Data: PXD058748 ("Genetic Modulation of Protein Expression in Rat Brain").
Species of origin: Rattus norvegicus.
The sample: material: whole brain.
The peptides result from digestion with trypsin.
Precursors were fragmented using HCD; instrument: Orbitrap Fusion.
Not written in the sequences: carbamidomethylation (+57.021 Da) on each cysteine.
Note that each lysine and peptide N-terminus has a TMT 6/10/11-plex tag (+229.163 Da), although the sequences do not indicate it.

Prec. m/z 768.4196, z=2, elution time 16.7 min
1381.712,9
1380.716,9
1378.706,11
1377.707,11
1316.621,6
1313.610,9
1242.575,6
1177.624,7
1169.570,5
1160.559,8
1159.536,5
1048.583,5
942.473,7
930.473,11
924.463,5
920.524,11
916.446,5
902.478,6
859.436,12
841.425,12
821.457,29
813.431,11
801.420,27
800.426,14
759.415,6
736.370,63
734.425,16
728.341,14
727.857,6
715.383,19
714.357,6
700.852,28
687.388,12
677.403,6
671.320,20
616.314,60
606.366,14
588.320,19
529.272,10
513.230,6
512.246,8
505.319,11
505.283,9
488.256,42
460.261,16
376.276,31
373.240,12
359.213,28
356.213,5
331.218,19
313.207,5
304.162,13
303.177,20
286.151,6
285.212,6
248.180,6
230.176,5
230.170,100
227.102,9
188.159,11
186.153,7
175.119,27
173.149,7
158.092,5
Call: EEQVSGATEK
Conf.: secure
Close rivals: none
Calculated monoisotopic mass: 1534.8244 Da
Intensity explained: 52%
Cleavages seen: 9 of 9
Observed mass: 1534.825 Da
Order not fixed by the main ion series: none
Fragment annotation:
230.170  intact tag
331.218  a1
359.213  b1
376.276  y1
460.261  a2
488.256  b2
505.319  y2
588.320  a3
606.366  y3
616.314  b3
677.403  y4
687.388  a4
715.383  b4
734.425  y5
759.415  prec-H2O 2+
821.457  y6
841.425  b6-H2O
859.436  b6
902.478  a7
920.524  y7
930.473  b7
1048.583  y8
1160.559  b9
1177.624  y9